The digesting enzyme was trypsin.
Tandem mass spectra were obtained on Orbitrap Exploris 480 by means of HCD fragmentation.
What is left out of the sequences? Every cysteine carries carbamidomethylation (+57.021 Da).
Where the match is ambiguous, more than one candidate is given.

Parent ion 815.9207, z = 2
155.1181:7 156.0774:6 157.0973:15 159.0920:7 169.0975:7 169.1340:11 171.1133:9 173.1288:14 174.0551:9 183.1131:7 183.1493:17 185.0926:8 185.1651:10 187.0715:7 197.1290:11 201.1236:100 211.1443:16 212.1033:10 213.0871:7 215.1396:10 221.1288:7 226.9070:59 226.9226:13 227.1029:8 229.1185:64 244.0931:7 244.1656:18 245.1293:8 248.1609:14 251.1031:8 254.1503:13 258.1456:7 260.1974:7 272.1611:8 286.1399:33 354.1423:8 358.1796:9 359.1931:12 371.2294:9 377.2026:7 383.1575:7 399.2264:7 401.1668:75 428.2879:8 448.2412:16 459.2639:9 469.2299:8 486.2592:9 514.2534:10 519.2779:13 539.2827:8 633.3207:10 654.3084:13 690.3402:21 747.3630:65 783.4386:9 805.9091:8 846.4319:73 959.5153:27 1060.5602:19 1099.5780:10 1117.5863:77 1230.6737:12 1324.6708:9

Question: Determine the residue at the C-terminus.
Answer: Lysine (K)

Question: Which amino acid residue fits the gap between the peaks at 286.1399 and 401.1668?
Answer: A difference of 115.0269 is observed; it matches aspartate (D), residue mass 115.0269.

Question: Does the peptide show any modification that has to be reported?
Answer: No, nothing to report.

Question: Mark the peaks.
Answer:
ion	m/z
y2	248.1609
y3	377.2026
y4	448.2412
y5	519.2779
y6	633.3207
y7	690.3402
y8	747.3630
y9	846.4319
y10	959.5153
y11	1060.5602
y12	1117.5863
y13	1230.6737
b2	229.1185
b3	286.1399
b4	401.1668
b5	514.2534
y3-H2O	359.1931
y12-H2O	1099.5780
b4-H2O	383.1575
b7-H2O	654.3084
a2	201.1236
a3	258.1456
a5	486.2592
int. VG	157.0973
int. LG	171.1133
int. TI-H2O	197.1290
int. TI	215.1396
int. IGT-H2O	254.1503
int. IGT	272.1611
int. GTIV	371.2294
int. LGDI	399.2264

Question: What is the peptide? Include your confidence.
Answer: DLGDIGTIVGGNAAETK
Estimated confidence: high

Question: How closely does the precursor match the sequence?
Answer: The m/z should be 815.9178 in theory, so the error is +3.6 ppm.